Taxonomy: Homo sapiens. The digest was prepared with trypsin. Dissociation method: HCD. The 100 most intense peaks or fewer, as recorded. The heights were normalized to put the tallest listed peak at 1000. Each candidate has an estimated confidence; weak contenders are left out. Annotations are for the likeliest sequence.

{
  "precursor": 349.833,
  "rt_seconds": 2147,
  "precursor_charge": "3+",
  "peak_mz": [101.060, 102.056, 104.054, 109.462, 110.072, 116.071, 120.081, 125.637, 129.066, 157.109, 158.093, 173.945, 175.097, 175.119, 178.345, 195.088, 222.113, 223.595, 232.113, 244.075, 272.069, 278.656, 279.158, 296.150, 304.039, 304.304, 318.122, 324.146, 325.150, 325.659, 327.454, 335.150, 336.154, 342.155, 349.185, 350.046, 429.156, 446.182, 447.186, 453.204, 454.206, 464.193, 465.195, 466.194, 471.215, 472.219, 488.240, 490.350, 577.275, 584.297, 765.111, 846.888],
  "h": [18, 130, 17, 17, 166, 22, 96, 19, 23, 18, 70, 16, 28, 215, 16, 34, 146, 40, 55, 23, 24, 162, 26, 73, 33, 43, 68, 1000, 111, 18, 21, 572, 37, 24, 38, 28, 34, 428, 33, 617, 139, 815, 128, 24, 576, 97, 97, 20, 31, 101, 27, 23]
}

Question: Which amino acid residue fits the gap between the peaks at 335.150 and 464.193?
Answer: Gap 129.043: glutamate (E), residue mass 129.043.

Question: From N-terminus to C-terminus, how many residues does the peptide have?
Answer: A total of 7 residues.

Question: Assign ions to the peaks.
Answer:
m/z 102.056: immonium E
m/z 110.072: immonium H
m/z 120.081: immonium F
m/z 157.109: y1-H2O
m/z 158.093: y1-NH3
m/z 175.119: y1
m/z 223.595: y3-H2O^2
m/z 296.150: a2
m/z 318.122: y2-NH3
m/z 324.146: b2
m/z 325.150: b2 M+1
m/z 335.150: y2
m/z 336.154: y2 M+1
m/z 446.182: y3-H2O
m/z 447.186: y3-H2O M+1
m/z 453.204: b3-H2O
m/z 454.206: b3-H2O M+1
m/z 464.193: y3
m/z 465.195: y3 M+1
m/z 466.194: y3 M+2
m/z 471.215: b3
m/z 472.219: b3 M+1
m/z 577.275: y4
m/z 584.297: b4

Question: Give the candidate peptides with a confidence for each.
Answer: HWFIEC[Carbamidomethyl]R
Confidence in the match: high

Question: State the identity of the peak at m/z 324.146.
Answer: You are looking at b2 at m/z 324.146, which corresponds to the first 2 residues (HW), charge 1+.

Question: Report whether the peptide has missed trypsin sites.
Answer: Missed cleavages: none.

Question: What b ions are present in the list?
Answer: b2, b3 and b4.

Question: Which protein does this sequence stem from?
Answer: Dynein regulatory complex protein 11 (IQCA1, Q86XH1), residues 303 to 309.